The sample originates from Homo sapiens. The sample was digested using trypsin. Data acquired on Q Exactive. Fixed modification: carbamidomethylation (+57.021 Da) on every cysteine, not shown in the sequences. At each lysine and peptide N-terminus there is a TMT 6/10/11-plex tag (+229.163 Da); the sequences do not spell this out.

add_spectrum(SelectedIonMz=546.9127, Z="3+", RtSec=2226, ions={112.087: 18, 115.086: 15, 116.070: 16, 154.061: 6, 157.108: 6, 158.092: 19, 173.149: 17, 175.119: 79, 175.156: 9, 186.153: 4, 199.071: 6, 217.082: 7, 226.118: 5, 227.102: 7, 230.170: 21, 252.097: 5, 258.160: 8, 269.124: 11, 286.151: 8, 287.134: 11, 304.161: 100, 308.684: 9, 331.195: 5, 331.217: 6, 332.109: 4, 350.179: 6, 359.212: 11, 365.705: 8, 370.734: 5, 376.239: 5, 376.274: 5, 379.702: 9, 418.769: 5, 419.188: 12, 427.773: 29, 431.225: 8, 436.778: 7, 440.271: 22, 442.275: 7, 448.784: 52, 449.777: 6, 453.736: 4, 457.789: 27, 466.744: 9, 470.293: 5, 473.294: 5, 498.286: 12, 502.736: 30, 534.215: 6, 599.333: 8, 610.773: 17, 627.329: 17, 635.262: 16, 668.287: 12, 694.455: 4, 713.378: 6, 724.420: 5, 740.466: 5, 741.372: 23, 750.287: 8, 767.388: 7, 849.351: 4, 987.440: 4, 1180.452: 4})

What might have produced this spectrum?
{"ERENMDTDDER": 0.99}

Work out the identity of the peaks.
304.16: y2
175.12: y1
502.74: b6^2
741.37: b4-17
230.17: cleaved tag
158.09: y1-17
112.09: immonium R-17
627.33: b3-17
610.77: b8^2
635.26: y5
498.29: b2-17
419.19: y3
668.29: b9^2
359.21: b1
287.13: y2-17
379.70: b4^2
286.15: y2-18
750.29: y6
258.16: b2^2
217.08: int. DT
331.22: a1
157.11: y1-18
199.07: int. DT-18
534.22: y4
987.44: b6-17
332.11: int. DTD

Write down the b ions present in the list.
b1, b2, b4, b6, b8 and b9.

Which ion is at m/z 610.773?
Peak at m/z 610.773, assigned b8^2: the first 8 residues (ERENMDTD), charge 2+.

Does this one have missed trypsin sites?
It contains 1, located after R2.